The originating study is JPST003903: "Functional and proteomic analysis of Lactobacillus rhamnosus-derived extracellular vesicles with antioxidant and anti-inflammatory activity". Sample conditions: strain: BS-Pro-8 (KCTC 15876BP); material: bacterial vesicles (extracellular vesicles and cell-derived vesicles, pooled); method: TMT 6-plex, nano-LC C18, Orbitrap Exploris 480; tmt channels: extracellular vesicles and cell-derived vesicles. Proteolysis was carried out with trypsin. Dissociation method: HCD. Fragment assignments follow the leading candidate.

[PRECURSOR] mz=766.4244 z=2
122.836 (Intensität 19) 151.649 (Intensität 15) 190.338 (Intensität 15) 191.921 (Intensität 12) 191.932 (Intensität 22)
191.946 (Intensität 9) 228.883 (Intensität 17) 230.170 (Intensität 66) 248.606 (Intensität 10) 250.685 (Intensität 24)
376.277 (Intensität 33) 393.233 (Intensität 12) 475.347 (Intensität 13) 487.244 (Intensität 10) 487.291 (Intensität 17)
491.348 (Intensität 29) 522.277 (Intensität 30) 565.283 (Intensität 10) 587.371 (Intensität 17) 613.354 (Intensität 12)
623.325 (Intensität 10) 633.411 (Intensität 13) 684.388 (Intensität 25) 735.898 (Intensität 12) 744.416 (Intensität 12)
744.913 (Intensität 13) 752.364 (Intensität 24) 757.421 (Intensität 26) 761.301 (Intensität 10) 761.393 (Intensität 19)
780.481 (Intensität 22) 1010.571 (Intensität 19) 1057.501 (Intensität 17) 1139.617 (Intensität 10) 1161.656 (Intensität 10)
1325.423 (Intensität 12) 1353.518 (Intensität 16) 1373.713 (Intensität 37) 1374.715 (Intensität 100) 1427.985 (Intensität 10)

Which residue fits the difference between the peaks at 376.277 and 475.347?
The two peaks differ by 99.070; this matches valine (V), residue mass 99.068.

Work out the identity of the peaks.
[(376.277, "y(1) +K[+229.1629]"), (475.347, "y(2) +V"), (633.411, "y(4) +GT"), (780.481, "y(5) +F"), (1010.571, "y(7) +TE"), (1139.617, "y(8) +E"), (393.233, "b(1) +[+229.1629]-Y"), (522.277, "b(2) +E"), (623.325, "b(3) +T"), (752.364, "b(4) +E"), (1057.501, "b(7) +FGT"), (757.421, "parent-H2O^2"), (230.170, "intact tag")]

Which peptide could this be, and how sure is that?
- [+229.1629]-YETEFGTVK[+229.1629] - near certain

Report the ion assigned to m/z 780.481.
It is y(5) at m/z 780.481: the last 5 residues (FGTVK), charge 1+.